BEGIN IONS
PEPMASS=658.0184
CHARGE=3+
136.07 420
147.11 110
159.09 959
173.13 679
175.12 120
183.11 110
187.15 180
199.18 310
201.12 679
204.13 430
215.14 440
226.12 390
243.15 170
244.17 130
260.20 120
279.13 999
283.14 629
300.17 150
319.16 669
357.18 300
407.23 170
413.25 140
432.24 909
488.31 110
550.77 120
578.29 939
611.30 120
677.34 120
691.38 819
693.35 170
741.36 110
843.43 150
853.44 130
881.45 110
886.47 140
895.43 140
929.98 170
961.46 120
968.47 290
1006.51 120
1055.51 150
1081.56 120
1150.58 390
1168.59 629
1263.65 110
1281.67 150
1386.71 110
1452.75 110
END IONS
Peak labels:
- y2 +PY, 279.13
- y3 +K, 407.23
- y5 +GN, 578.29
- y6 +L, 691.38
- y9 +DSI, 1006.51
- y12^2+ +HEI, 693.35
- y16^2+, 886.47
- y17^2+ +S, 929.98
- b2 +LS, 201.12
- b8, 853.44
- b10 +ID, 1081.56
- b11 +S, 1168.59
- b12 +I, 1281.67
- b2-H2O, 183.11
- b4-H2O, 357.18
- b11-H2O, 1150.58
- b12-H2O, 1263.65
- a2, 173.13
- internal NK, 243.15
- internal GNK, 300.17
- internal LGNK, 413.25
- imm(Y), 136.07
Proposed sequence: LSSSIVHEIDSILGNKPY
Conf.: very high
Modified residues: none; Calculated mass: 1971.0313 Da; Share of listed intensity explained: 52%; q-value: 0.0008; From protein: Voltage-gated potassium channel subunit beta-2 (Kcnab2, P62482); Position in protein: 343-360; Neutral mass: 1971.033 Da; Order taken from the database: S3-V6, H7-E8, G14-N15, P17-Y18

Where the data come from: organism=Mus musculus. The proteins underwent trypsin digestion. Data were collected on Q Exactive.